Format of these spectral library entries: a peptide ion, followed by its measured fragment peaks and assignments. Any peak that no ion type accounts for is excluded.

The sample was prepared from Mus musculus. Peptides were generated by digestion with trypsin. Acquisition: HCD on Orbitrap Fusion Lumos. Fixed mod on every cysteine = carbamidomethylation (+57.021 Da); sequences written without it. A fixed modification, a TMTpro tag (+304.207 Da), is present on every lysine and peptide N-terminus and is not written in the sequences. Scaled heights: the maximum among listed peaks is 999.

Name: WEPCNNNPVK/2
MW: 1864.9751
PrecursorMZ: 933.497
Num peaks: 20
258.091 91 int. PC
305.215 449 tag ion
372.134 60 int. PCN
451.320 831 y1
463.299 324 a1
486.178 58 int. PCNN
491.294 584 b1
550.388 100 y2
592.343 207 a2
600.220 155 int. PCNNN
620.337 968 b2
647.441 999 y3
761.484 111 y4
875.526 78 y5
877.423 68 b4
924.988 112 p-NH3 2+
991.457 51 b5
1219.548 154 b7
1229.625 88 y8-NH3
1246.663 198 y8
Estimated confidence: confident, 99%

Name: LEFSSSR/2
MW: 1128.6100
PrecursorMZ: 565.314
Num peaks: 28
112.087 131 immonium R-NH3
120.081 271 immonium F
158.092 332 y1-NH3
175.119 876 y1
245.125 326 y2-NH3
262.151 156 y2
305.215 262 tag ion
332.157 204 y3-NH3
349.183 137 y3
390.303 136 a1
418.299 435 b1
419.189 114 y4-NH3
436.216 154 y4
519.347 75 a2
547.342 873 b2
556.307 614 p-H2O 2+
583.284 999 y5
666.416 125 a3
694.411 510 b3
695.301 79 y6-NH3
712.327 369 y6
753.451 67 a4
763.431 173 b4-H2O
781.443 407 b4
840.480 86 a5
850.464 241 b5-H2O
868.473 180 b5
937.495 94 b6-H2O
Estimated confidence: confident, 99%